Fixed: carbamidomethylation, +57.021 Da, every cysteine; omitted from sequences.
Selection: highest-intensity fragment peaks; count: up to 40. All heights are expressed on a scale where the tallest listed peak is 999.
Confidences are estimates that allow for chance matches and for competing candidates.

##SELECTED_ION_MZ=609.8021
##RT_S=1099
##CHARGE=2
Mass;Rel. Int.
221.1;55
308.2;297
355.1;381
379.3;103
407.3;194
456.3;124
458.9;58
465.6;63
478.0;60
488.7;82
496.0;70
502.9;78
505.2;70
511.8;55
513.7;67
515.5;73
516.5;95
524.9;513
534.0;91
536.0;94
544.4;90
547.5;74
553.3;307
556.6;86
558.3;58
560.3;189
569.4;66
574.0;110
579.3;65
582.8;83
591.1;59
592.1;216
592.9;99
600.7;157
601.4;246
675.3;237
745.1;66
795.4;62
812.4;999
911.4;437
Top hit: IGHVHDNSSPR, probability 99%
Molecular formula: C50H79N19O17
Theoretical neutral mass: 1217.5901 Da
Matched intensity: 59%
Backbone bonds with an ion: 6 of 10
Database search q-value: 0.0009
Order not shown by the fragments: N7-R11
Fragment assignments:
y7	812.4
y9²⁺	524.9
y8	911.4
y10²⁺	553.3
b3	308.2
y6	675.3
b4	407.3
y5	560.3
prec-H2O²⁺	600.7
y8²⁺	456.3
a4	379.3
b5	544.4
y7-NH3	795.4

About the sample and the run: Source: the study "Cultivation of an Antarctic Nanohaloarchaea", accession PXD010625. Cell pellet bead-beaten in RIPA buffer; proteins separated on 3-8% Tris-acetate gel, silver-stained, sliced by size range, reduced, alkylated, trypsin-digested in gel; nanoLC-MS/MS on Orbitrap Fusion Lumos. Recorded for this sample: run type: fraction series; organism: Candidatus Nanohaloarchaeum antarcticus with Halorubrum lacusprofundi (enrichment co-culture); material: cells (whole cell protein extract); extract: SDS-PAGE gel slice, in-gel trypsin digest; fraction: gel slice below 52 kDa. Peptides were generated by digestion with trypsin. These spectra were measured on Orbitrap Fusion Lumos. Fragment masses are of low resolution, good to about 0.5 m/z.